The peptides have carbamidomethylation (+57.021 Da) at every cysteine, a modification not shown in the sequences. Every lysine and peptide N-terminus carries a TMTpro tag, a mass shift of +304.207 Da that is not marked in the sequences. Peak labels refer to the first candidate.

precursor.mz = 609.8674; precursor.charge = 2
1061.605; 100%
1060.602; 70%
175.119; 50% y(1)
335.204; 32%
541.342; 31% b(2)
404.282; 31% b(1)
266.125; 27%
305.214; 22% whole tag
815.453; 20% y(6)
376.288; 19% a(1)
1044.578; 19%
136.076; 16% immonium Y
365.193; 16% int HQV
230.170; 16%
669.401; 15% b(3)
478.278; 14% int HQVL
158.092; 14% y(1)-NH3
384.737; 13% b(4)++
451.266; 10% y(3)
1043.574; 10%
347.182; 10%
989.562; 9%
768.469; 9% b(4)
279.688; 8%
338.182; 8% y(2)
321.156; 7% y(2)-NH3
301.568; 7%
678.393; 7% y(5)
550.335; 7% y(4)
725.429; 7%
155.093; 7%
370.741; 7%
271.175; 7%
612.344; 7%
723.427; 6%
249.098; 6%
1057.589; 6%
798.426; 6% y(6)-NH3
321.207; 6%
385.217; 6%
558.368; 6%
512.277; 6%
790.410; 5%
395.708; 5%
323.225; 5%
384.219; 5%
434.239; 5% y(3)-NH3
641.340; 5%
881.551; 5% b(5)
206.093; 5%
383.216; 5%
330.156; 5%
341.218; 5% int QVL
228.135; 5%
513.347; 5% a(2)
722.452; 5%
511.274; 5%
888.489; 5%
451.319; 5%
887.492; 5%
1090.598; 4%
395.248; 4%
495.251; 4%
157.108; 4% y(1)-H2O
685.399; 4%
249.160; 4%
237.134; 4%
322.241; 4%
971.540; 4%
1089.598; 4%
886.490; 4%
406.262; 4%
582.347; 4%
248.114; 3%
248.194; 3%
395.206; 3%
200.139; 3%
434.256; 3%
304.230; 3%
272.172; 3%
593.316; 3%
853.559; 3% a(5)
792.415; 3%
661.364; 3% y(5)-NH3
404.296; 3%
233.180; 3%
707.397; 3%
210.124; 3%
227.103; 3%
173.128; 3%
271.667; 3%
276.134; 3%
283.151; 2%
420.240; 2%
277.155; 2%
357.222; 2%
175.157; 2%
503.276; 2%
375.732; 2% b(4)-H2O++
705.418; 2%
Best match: VHQVLYR 0.99
PTMs: only the fixed ones
Calculated mass: 1217.7205 Da
Share of listed intensity explained: 38%
Bond coverage: 6 of 6
Measured neutral mass: 1217.720 Da

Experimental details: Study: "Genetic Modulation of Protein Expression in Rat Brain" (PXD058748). Sample from Rattus norvegicus. Conditions of this sample: material: whole brain. Peptides were produced with trypsin as the protease. MS instrument: Orbitrap Fusion | fragmentation: HCD.